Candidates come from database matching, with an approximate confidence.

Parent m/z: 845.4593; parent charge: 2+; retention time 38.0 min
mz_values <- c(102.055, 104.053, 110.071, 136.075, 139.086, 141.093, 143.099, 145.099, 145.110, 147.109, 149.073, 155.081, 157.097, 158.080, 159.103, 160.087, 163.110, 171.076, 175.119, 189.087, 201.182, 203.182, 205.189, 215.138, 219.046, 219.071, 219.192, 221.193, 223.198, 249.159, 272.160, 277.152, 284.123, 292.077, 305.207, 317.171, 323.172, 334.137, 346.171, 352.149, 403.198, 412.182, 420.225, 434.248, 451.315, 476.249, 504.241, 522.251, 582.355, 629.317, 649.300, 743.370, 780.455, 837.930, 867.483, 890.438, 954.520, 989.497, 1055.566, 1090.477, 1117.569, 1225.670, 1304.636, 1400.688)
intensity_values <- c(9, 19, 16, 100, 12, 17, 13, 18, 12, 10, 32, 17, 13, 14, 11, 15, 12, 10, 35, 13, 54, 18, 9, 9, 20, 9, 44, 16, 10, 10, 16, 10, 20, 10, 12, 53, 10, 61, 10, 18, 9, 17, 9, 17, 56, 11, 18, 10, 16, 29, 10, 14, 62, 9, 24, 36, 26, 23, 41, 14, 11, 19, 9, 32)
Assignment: TSYLGITSSPTMK(itraq8) (prob. 99%)
Theoretical neutral mass: 1688.8962 Da | Precursor error: +4.7 ppm | Matched intensity: 40% | Bonds covered: 10 of 12 | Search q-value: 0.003
Peaks accounted for:
mz,ion
136.075,imm(Y)
780.455,y4
334.137,b3-H2O
451.315,y1
1055.566,y7
954.520,y6
867.483,y5
989.497,b10-H2O
1225.670,y9
104.053,imm(M)
352.149,b3
504.241,b5-H2O
582.355,y2
272.160,int(GIT)
189.087,b2
171.076,b2-H2O
522.251,b5

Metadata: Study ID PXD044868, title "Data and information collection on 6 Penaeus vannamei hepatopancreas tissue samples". The sample was taken from Penaeus vannamei. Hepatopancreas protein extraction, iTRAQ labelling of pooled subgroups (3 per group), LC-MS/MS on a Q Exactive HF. The sample: material: hepatopancreas; treatment: white spot syndrome virus infection; time: 12 h post infection. Proteolytic enzyme: trypsin. Instrument | Q Exactive HF.